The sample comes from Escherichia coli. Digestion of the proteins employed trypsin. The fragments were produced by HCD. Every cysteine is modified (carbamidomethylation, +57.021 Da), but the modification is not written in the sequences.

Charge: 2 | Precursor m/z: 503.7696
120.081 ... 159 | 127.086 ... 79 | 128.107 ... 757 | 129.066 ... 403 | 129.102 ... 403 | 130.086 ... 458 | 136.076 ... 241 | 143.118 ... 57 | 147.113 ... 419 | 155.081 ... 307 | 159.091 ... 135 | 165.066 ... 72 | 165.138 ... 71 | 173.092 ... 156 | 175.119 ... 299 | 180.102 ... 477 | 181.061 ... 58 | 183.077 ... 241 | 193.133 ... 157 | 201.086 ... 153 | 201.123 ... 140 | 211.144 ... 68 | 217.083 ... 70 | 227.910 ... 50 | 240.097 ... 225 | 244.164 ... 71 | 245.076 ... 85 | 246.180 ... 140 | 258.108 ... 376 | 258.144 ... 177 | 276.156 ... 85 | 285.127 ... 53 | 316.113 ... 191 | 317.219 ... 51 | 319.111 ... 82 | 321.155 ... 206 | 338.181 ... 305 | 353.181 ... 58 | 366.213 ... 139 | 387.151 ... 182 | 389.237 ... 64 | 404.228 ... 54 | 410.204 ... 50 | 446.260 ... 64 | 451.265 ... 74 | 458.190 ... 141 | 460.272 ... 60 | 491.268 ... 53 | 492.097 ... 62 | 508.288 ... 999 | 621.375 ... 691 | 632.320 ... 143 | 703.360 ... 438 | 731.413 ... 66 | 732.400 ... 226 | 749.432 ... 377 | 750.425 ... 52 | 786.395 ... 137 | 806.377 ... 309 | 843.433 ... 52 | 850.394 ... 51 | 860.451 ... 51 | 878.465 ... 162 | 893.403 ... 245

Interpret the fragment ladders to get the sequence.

The precursor's neutral mass is 1005.525 Da, given m/z 503.7696 and charge 2+.

Series: y; read from: C-terminus; start: water plus a proton (19.018):
y1 175.119: +156.101 = R
y2 338.181: +163.062 = Y
y3 451.265: +113.084 = L/I
y4 508.288: +57.023 = G
y5 621.375: +113.087 = L/I
y6 749.432: +128.057 = Q
y7 878.465: +129.033 = E
Last y -> MH+ (whole peptide): 128.07 = a gap that fits Q, or A + G (order open)

Here is the b series, read from the N-terminus and starting from a proton (1.007):
b ion 129.066: +128.059 = a gap that fits Q, or A + G (order open)
b ion 258.108: +129.042 = E

Sequence with mass gaps: (128.059 Da)EQLGLYR. Leu and Ile weigh the same, so both are written L.

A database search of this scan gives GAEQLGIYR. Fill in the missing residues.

Gap 128.059 -> GA (128.059)
Peptide mass: 1005.524 Da (calculated).

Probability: 99%
Labelled peaks:
175.119: y1
338.181: y2
451.265: y3
508.288: y4
621.375: y5
749.432: y6
878.465: y7
129.066: b2
258.108: b3
321.155: y2-NH3
491.268: y4-NH3
732.400: y6-NH3
860.451: y7-H2O
240.097: b3-H2O
136.076: immonium Y